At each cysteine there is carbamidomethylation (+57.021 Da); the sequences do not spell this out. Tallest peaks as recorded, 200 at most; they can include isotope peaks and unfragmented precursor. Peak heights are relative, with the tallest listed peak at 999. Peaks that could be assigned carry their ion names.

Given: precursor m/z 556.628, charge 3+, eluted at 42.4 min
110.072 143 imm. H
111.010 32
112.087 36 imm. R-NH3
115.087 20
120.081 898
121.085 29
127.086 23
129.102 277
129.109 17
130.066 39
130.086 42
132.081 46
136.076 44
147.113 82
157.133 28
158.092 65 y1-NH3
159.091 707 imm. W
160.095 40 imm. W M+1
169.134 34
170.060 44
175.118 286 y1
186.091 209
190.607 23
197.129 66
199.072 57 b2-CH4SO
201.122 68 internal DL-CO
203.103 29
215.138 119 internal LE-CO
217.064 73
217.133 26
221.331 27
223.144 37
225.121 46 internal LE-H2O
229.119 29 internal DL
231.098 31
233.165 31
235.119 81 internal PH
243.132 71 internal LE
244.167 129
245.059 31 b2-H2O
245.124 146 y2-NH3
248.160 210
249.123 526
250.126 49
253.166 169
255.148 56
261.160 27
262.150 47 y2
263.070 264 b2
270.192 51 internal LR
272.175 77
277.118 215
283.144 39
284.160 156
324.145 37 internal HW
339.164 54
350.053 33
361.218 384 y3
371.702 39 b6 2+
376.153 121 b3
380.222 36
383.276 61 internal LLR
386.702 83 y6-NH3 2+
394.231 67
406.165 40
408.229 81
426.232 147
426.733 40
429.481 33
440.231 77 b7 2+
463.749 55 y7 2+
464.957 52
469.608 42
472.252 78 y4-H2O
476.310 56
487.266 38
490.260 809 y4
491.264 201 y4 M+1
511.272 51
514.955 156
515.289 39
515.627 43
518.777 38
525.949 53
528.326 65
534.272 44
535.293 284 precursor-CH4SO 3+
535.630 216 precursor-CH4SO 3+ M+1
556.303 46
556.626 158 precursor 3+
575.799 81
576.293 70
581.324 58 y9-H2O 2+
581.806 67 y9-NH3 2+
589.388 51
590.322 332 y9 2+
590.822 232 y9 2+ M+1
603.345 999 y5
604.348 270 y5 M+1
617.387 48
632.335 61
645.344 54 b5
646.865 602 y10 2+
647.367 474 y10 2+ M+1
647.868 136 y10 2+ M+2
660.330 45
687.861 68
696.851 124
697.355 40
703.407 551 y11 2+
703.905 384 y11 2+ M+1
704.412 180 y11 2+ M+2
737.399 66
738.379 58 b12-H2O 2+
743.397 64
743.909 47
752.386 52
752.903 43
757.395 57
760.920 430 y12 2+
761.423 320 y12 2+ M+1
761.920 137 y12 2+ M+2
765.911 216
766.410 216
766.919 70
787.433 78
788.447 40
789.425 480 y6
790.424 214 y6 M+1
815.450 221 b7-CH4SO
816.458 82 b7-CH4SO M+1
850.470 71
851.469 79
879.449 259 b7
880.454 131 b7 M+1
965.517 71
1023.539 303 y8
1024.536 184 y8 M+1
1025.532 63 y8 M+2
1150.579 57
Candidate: M[Oxidation]DLLRPHWLEVSR 0.99
Theoretical neutral mass: 1666.8613 Da
Matched intensity: 64%
Precursor neutral mass: 1666.862 Da
Residues whose order the peaks leave open: none

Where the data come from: In terms of species, the sample is from Homo sapiens. Fragmentation type: HCD.